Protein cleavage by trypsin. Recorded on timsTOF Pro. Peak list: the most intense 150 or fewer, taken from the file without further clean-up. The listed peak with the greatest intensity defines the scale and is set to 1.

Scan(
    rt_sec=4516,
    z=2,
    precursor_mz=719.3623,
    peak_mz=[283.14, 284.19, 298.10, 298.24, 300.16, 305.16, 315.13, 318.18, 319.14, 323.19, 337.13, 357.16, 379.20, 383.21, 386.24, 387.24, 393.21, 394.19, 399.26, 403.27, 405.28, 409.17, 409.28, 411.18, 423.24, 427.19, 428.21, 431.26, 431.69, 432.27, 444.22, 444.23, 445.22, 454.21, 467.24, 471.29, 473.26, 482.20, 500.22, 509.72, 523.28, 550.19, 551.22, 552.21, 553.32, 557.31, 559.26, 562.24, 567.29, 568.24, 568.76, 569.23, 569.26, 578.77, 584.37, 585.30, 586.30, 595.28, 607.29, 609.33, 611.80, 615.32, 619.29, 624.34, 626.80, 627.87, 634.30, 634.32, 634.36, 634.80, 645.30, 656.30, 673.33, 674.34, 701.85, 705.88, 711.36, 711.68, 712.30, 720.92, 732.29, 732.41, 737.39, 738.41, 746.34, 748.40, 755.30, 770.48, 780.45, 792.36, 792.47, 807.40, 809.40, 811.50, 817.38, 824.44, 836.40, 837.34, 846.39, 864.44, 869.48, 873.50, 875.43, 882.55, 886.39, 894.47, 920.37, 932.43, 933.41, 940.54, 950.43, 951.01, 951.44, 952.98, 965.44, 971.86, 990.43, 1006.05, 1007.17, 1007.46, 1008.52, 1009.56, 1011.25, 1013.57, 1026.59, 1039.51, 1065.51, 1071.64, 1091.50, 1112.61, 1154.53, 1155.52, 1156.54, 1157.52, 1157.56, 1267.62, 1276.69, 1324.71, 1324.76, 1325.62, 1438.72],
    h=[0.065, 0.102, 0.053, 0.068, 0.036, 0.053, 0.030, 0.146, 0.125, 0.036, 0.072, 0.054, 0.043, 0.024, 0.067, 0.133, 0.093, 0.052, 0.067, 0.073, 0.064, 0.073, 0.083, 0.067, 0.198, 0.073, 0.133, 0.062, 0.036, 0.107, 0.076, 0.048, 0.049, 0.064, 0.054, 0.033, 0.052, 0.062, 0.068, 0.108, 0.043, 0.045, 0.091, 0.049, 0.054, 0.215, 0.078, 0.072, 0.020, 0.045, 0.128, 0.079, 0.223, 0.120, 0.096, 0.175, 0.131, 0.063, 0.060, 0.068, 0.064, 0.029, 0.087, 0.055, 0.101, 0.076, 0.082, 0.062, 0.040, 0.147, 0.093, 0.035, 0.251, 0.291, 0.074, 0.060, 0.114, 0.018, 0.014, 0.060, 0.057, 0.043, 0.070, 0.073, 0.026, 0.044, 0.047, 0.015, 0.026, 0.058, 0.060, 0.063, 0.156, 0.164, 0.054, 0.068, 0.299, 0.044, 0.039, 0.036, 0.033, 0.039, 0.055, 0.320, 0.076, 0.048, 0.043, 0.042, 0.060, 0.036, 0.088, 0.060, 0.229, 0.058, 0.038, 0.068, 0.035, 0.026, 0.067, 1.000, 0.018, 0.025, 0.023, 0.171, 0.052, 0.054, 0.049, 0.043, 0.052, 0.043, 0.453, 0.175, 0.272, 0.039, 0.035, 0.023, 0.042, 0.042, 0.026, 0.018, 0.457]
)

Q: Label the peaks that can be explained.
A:
* 423.24 = y3 +TFR
* 673.33 = y5 +SY
* 836.40 = y6 +Y
* 950.43 = y7 +N
* 1007.46 = y8 +G
* 1154.53 = y9 +F
* 1267.62 = y10 +L
* 634.32 = y10^2
* 284.19 = b3 +LGL
* 431.26 = b4 +F
* 305.16 = y2-NH3
* 656.30 = y5-NH3
* 932.43 = y7-H2O
* 933.41 = y7-NH3
* 990.43 = y8-NH3
* 568.76 = y9-H2O^2
* 569.26 = y9-NH3^2
* 585.30 = b6-NH3
* 482.20 = int(FGNY)

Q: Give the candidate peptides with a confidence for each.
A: LGLFGNYSYTFR (prob. 99%)

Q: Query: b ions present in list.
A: b3 and b4.